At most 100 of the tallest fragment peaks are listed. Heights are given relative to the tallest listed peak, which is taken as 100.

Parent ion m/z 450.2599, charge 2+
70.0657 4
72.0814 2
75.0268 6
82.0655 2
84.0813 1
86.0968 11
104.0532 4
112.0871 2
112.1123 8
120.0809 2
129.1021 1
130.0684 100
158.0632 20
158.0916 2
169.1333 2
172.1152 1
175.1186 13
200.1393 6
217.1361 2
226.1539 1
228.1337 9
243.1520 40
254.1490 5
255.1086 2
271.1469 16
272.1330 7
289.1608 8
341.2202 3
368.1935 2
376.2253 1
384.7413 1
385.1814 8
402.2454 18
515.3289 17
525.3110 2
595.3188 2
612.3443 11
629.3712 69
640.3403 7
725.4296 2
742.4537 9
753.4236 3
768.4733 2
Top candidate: (+26.02)-MLNILNR 80%; else (+26.02)-MLNIINR 5%
These differ only by I and L, which have the same mass.
Observed mass: 898.505 Da
Matched peaks (first sequence):
immonium L/I: 86.10
immonium M: 104.05
immonium R-NH3: 112.09
a1: 130.07
b1: 158.06
y1-NH3: 158.09
y1: 175.12
internal LN-CO: 200.14
internal LN: 228.13
a2: 243.15
b2: 271.15
y2-NH3: 272.13
y2: 289.16
internal LNI: 341.22
y3: 402.25
y4: 515.33
y5-NH3: 612.34
y5: 629.37
y6-NH3: 725.43
y6: 742.45

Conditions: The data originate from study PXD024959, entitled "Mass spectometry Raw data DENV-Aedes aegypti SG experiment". Species in the dataset: Aedes aegypti and Dengue virus. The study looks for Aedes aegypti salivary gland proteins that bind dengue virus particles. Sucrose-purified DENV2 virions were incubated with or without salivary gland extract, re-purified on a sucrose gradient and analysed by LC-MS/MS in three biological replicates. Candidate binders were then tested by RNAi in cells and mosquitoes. Protein cleavage by trypsin.